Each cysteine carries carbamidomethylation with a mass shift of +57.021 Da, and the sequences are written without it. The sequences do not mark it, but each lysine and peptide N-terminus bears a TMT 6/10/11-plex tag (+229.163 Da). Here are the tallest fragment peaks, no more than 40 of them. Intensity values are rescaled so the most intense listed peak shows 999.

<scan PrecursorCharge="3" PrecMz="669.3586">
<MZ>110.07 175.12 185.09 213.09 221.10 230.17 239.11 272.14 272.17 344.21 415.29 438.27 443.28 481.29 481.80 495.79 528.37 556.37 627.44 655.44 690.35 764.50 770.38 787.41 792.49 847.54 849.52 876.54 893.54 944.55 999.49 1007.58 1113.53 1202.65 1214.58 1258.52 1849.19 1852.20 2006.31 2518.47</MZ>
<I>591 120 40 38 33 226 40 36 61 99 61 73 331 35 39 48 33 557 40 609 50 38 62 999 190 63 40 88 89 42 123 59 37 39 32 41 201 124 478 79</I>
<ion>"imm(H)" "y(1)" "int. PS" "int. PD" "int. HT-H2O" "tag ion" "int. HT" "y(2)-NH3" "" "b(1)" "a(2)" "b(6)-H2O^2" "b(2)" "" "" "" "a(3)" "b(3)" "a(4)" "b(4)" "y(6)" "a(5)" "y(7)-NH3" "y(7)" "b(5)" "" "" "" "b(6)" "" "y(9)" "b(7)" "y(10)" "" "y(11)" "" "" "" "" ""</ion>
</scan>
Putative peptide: NVIVHTNPDPSNTVNR (99%)
Chemical formula: C82[13C]4H141N26[15N]O28
Calculated mass: 2005.0544 Da
Precursor mass error: -0.2 ppm
Intensity explained: 77%
Backbone bonds with an ion: 10 of 15
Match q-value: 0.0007
Taxon: Homo sapiens
Precursor neutral mass: 2005.054 Da
Order taken from the database: P8-D9, S11-N15

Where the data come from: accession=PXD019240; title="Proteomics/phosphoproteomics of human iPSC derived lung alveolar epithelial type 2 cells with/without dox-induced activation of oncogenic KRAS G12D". In terms of species, the sample is from Homo sapiens. Experimental condition: strain: iPSC line with NKX2-1 GFP and SFTPC tdTomato reporters; material: iPSC-derived alveolar epithelial type 2 cells; genotype: doxycycline-inducible KRAS G12D in AAVS1; extract: whole proteome; tmt mix: doxycycline vs vehicle. The sample was digested using trypsin. The peptides were measured on Q Exactive HF-X. Processing: isotope clusters collapsed and converted to charge 1; other peaks left as measured.